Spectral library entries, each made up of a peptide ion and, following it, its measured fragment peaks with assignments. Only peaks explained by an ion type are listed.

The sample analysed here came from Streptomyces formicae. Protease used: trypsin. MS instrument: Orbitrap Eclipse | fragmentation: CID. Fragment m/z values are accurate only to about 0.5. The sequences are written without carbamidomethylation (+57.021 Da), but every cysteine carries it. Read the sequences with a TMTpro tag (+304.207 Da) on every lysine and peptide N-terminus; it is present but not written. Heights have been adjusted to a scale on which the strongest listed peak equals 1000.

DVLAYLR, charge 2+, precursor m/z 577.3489
(175.0, 119) y(1);
(271.2, 72) y(2)-NH3;
(420.2, 709) b(1);
(434.3, 134) y(3)-NH3;
(451.3, 199) y(3);
(519.3, 126) b(2);
(522.3, 77) y(4);
(568.3, 386) precursor-H2O 2+;
(632.4, 175) b(3);
(635.4, 122) y(5);
(703.4, 572) b(4);
(734.5, 1000) y(6);
(735.5, 108) y(6) iso1;
(866.5, 608) b(5);
(979.6, 532) b(6);
(980.4, 66) b(6) iso1
Reliability: confident, 99%

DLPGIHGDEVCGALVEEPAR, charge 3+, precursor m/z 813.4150
(343.2, 270) y(3);
(420.2, 306) b(1);
(469.2, 337) b(6) 2+;
(472.2, 386) y(4);
(533.3, 222) b(2);
(555.4, 477) b(8) 2+;
(601.3, 362) y(5);
(619.8, 958) b(9) 2+;
(669.3, 723) b(10) 2+;
(687.5, 310) b(4);
(700.3, 399) y(6);
(749.4, 436) b(11) 2+;
(777.9, 378) b(12) 2+;
(800.5, 767) b(5);
(801.4, 211) b(5) iso1;
(869.9, 429) b(14) 2+;
(919.5, 366) b(15) 2+;
(941.5, 489) y(9);
(942.5, 187) y(9) iso1;
(984.0, 344) b(16) 2+;
(1010.0, 359) y(19) 2+;
(1049.0, 284) b(17) 2+;
(1101.5, 1000) y(10);
(1102.5, 399) y(10) iso1;
(1200.6, 415) y(11);
(1329.6, 227) y(12);
(1501.7, 634) y(14);
(1502.7, 214) y(14) iso1
Reliability: confident, 99%

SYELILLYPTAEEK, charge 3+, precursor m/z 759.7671
(451.3, 219) y(1);
(455.7, 96) b(5) 2+;
(489.8, 295) y(6) 2+;
(512.3, 512) b(6) 2+;
(568.9, 1000) b(7) 2+;
(571.3, 150) y(7) 2+;
(580.3, 161) y(2);
(627.8, 61) y(8) 2+;
(650.5, 731) b(8) 2+;
(691.3, 62) y(3)-H2O;
(709.4, 208) y(3);
(775.9, 134) b(11)-H2O 2+;
(892.5, 64) b(5)-H2O;
(910.4, 103) b(5);
(913.9, 48) b(13) 2+;
(960.5, 49) y(6)-H2O;
(978.6, 774) y(6);
(979.6, 161) y(6) iso1;
(1023.6, 75) b(6);
(1136.7, 283) b(7);
(1137.6, 63) b(7) iso1;
(1141.6, 89) y(7);
(1299.8, 271) b(8);
(1300.7, 117) b(8) iso1
Reliability: confident, 99%

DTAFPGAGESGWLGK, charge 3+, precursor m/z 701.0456
(451.3, 141) y(1);
(508.4, 1000) y(2);
(509.4, 92) y(2) iso1;
(592.3, 37) b(3);
(619.2, 32) b(10) 2+;
(621.4, 210) y(3);
(622.3, 35) y(3) iso1;
(638.7, 43) b(11)-H2O 2+;
(681.9, 99) y(11) 2+;
(739.4, 363) b(4);
(740.3, 65) b(4) iso1;
(740.8, 430) b(12) 2+;
(797.4, 784) b(13) 2+;
(807.5, 27) y(4);
(825.8, 69) b(14) 2+;
(864.5, 27) y(5);
(964.4, 49) b(7);
(1150.6, 32) b(9);
(1294.6, 68) b(11);
(1295.6, 24) b(11) iso1
Reliability: confident, 99%

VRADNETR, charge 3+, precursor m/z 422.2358
(175.1, 56) y(1);
(276.1, 427) y(2);
(373.7, 369) b(4) 2+;
(387.1, 48) y(3)-H2O;
(404.2, 128) b(1);
(495.4, 1000) b(6) 2+;
(519.3, 162) y(4);
(543.3, 50) b(2)-NH3;
(545.8, 94) b(7) 2+
Reliability: confident, 99%